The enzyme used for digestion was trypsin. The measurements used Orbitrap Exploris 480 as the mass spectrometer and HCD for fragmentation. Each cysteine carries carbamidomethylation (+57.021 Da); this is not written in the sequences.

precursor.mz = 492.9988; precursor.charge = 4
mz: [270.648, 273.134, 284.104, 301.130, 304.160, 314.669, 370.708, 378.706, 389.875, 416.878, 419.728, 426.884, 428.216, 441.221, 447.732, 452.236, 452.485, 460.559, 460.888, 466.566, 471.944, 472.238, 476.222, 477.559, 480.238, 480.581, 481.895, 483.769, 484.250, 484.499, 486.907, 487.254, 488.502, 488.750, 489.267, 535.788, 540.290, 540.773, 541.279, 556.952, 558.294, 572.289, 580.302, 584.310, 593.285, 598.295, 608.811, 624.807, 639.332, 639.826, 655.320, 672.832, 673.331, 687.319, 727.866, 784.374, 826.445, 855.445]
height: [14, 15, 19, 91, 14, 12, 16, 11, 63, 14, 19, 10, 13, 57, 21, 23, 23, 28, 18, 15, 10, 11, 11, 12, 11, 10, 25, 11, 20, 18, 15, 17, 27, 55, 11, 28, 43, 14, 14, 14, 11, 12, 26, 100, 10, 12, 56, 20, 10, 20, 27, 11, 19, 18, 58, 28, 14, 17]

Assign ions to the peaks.
y2 +ER = 304.160, y3 +H = 441.221, y4 +V = 540.290, y4++ = 270.648, y6++ +TV = 370.708, y7 +D = 855.445, y7++ = 428.216, y9++ +SK = 535.788, y10++ +P = 584.310, y10+++ = 389.875, y12+++ +TE = 466.566, y13++ +G = 727.866, y15+++ +TL = 556.952, y16++++ +H = 452.236, b2 +YH = 301.130, b5 +TLG = 572.289, b6 +T = 673.331, y11-H2O++ = 639.826, b6-H2O = 655.320, b7-H2O = 784.374, a2 = 273.134, parent-H2O++++ = 488.502, parent-NH3++++ = 488.750, y16++++ isotope = 452.485

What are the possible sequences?
YHTLGTEPSKDTVVHER - high, 99%